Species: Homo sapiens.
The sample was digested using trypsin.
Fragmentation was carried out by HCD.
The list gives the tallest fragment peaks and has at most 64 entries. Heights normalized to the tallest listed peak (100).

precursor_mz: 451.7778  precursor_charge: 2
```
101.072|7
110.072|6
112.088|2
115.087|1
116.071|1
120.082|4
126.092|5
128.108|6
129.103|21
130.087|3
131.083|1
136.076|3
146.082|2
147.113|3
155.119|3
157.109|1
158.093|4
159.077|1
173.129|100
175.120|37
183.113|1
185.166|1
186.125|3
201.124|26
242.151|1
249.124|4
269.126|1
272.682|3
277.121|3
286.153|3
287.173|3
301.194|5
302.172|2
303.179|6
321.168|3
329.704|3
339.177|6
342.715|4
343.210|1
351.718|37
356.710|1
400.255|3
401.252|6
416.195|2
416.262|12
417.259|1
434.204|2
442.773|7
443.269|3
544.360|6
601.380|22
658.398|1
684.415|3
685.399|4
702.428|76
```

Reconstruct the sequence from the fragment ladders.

The neutral mass of the precursor (m/z 451.7778, 2+) is 901.541 Da.

Take water plus a proton (19.018) as the start and read the y series from the C-terminus:
y1 175.120: +156.102 = R
y2 303.179: +128.059 = Q
y3 416.262: +113.083 = L/I
y4 544.360: +128.098 = K
y5 601.380: +57.020 = G
y6 702.428: +101.048 = T
The gap from the last y ion to the whole peptide (MH+) is 200.12, which corresponds to a gap, perhaps L/I + S, or T + V

Series: b; read from: N-terminus; start: a proton (1.007):
b2 201.124: +200.117 = a gap, perhaps L/I + S, or T + V
b3 302.172: +101.048 = T

These steps get as far as {200.117}TGKLQR, leaving the gaps open. I and L are not distinguished.

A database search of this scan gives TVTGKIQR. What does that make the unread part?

200.117 = TV (calculated 200.116)
Whole peptide: calculated 901.535 Da, measured 901.541.

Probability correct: 99%
Assignments:
* 175.12 = y1
* 303.18 = y2
* 416.26 = y3
* 544.36 = y4
* 272.68 = y4 2+
* 601.38 = y5
* 301.19 = y5 2+
* 702.43 = y6
* 351.72 = y6 2+
* 401.25 = y7 2+
* 201.12 = b2
* 302.17 = b3
* 157.11 = y1-H2O
* 158.09 = y1-NH3
* 286.15 = y2-NH3
* 684.42 = y6-H2O
* 685.40 = y6-NH3
* 342.72 = y6-H2O 2+
* 183.11 = b2-H2O
* 173.13 = a2
* 442.77 = precursor-H2O 2+
* 131.08 = internal TG-CO
* 159.08 = internal TG
* 186.13 = internal GK
* 242.15 = internal IQ
* 287.17 = internal TGK
* 400.26 = internal TGKI
* 101.07 = immonium Q
* 112.09 = immonium R-NH3